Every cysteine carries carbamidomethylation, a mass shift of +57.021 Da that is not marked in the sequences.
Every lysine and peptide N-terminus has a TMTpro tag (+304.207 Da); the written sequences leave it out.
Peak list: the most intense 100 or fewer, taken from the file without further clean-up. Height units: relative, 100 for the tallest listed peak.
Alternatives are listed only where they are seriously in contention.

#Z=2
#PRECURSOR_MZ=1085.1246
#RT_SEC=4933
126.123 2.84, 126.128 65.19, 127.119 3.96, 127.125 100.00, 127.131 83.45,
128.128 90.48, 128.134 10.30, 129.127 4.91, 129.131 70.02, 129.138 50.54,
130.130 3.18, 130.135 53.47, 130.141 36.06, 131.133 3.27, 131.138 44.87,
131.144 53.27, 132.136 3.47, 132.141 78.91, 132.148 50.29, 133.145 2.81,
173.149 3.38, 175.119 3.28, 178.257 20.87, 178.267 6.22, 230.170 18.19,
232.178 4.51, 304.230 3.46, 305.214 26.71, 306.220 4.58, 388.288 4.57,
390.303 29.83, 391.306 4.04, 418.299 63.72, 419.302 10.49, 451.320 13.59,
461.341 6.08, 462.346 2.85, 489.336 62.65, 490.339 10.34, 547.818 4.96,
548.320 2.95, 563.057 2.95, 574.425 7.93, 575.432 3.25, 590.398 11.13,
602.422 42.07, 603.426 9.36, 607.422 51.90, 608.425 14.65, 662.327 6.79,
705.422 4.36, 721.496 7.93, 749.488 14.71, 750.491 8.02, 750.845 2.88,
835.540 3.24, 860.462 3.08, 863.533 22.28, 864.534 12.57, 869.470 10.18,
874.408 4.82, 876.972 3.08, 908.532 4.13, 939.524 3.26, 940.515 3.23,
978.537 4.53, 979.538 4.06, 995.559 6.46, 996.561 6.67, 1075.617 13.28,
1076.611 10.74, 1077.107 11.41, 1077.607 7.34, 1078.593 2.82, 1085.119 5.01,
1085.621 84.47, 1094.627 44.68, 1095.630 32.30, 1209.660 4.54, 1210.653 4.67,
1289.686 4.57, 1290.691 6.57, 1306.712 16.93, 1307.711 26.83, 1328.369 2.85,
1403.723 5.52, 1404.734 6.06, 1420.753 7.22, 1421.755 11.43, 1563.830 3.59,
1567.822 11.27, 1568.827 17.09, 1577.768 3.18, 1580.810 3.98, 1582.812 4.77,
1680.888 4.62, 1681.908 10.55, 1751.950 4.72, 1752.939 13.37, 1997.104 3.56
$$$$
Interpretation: LALFNPDVSWDRK
Confidence in the match: 99%
Modified residues: only the fixed ones | Formula: C88[13C]14H159N21[15N]4O26 | Theoretical neutral mass: 2168.2239 Da | Precursor error: +4.9 ppm | Bonds covered: 11 of 12 | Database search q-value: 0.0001 | Protein match: Cytochrome c oxidase subunit NDUFA4 (Ndufa4, Q62425)
Peak identities:
- 451.320: y1
- 607.422: y2
- 908.532: y4
- 995.559: y5
- 1094.627: y6
- 547.818: y6++
- 1209.660: y7
- 1306.712: y8
- 1420.753: y9
- 1567.822: y10
- 1680.888: y11
- 1751.950: y12
- 418.299: b1
- 489.336: b2
- 602.422: b3
- 749.488: b4
- 863.533: b5
- 1075.617: b7
- 590.398: y2-NH3
- 705.422: y3-NH3
- 978.537: y5-NH3
- 1289.686: y8-NH3
- 1403.723: y9-NH3
- 390.303: a1
- 461.341: a2
- 574.425: a3
- 721.496: a4
- 835.540: a5
- 1085.119: p++
- 305.214: tag ion
- 126.123: reporter ion
- 126.128: reporter ion
- 127.119: reporter ion
- 127.125: reporter ion
- 127.131: reporter ion
- 128.128: reporter ion
- 128.134: reporter ion
- 129.127: reporter ion
- 129.131: reporter ion
- 129.138: reporter ion
- 130.130: reporter ion
- 130.135: reporter ion
- 130.141: reporter ion
- 131.133: reporter ion
- 131.138: reporter ion
- 131.144: reporter ion
- 132.136: reporter ion
- 132.141: reporter ion
- 132.148: reporter ion
- 133.145: reporter ion
- 306.220: tag ion isotope
- 391.306: a1 isotope
- 419.302: b1 isotope
- 462.346: a2 isotope
- 490.339: b2 isotope
- 548.320: y6++ isotope
- 575.432: a3 isotope
- 603.426: b3 isotope
- 608.425: y2 isotope
- 750.491: b4 isotope
- 864.534: b5 isotope
- 979.538: y5-NH3 isotope
- 996.561: y5 isotope
- 1076.611: b7 isotope
- 1077.607: b7 2nd isotope
- 1095.630: y6 isotope
- 1210.653: y7 isotope
- 1290.691: y8-NH3 isotope
- 1307.711: y8 isotope
- 1404.734: y9-NH3 isotope
- 1421.755: y9 isotope
- 1568.827: y10 isotope

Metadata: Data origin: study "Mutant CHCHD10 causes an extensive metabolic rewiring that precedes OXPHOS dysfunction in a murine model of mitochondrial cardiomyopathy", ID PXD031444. The biological material was derived from Mus musculus. Recorded for this sample: material: heart. Proteins were subjected to digestion with trypsin. MS2 spectra: HCD, acquired on Orbitrap Fusion Lumos.